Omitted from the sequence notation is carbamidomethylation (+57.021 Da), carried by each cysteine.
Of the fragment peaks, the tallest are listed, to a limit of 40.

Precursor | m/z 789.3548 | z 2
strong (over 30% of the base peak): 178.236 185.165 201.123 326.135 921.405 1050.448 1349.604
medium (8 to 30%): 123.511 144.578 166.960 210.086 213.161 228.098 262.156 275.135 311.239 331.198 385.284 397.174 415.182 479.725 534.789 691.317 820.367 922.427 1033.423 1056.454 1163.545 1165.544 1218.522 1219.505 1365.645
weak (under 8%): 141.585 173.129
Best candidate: EVDAIETEWNESR [firm, 99%]
Precursor mass error: -3.5 ppm | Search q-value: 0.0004 | Source protein: ATP synthase subunit b (LOC113502221, A0A7E5WGH6) | Position in protein: 120-132 | Species: Trichoplusia ni | Precursor neutral mass: 1576.695 Da | Order not fixed by the main ion series: E1-V2, D3-A4, W9-E11, S12-R13
Marked peaks: 262.16 is y2 | 691.32 is y5 | 820.37 is y6 | 921.41 is y7 | 1050.45 is y8 | 1163.55 is y9 | 1349.60 is y11 | 415.18 is b4 | 1033.42 is y8-NH3 | 326.14 is b3-H2O | 397.17 is b4-H2O | 201.12 is a2

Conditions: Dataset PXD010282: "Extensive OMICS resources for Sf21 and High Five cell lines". The study covers Spodoptera frugiperda and Trichoplusia ni. The sample: strain: High Five; material: cells; extract: tryptic peptides, high pH reversed-phase prefractionated; method: MaxQuant Andromeda peak list, HCD FTMS. enzyme=trypsin. These are deconvoluted peaks, so an ion of higher charge, the precursor included, can appear at its 1+ m/z.